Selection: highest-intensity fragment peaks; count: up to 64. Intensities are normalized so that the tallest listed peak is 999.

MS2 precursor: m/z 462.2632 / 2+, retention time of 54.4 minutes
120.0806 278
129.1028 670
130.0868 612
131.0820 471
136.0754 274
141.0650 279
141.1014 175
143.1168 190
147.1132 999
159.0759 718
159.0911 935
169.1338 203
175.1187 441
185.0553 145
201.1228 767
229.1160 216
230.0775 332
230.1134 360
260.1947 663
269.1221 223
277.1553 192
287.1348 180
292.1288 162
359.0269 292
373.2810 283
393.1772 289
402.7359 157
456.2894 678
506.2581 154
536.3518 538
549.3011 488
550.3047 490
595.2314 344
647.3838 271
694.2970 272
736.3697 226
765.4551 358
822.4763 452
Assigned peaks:
129.1028,y(1)-H2O
130.0868,y(1)-NH3
131.0820,a(2)
136.0754,imm Y
141.0650,b(2)-H2O
147.1132,y(1)
159.0759,b(2)
230.1134,int(TQ)
260.1947,y(2)
277.1553,int(YL)
287.1348,int(GTQ)
292.1288,int(QY)
373.2810,y(3)
393.1772,int(TQY)
402.7359,y(7)-H2O++
536.3518,y(4)
647.3838,y(5)-NH3
765.4551,y(6)
822.4763,y(7)
Putative peptide: TGTQYLLK (99%)
Mods: none | Calculated monoisotopic mass: 922.5124 Da | Precursor error: -0.6 ppm | Intensity explained: 54% | Neutral mass: 922.512 Da | Order not fixed by the main ion series: T3-Q4

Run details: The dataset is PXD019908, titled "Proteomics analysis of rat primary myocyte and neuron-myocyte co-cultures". The specimen is from Rattus norvegicus. Conditions of this sample: material: neonatal cardiomyocyte and sympathetic neuron co-culture cells; treatment: co-culture with sympathetic stellate neurons. Proteins were cut into peptides with trypsin. Note that the instrument was Q Exactive.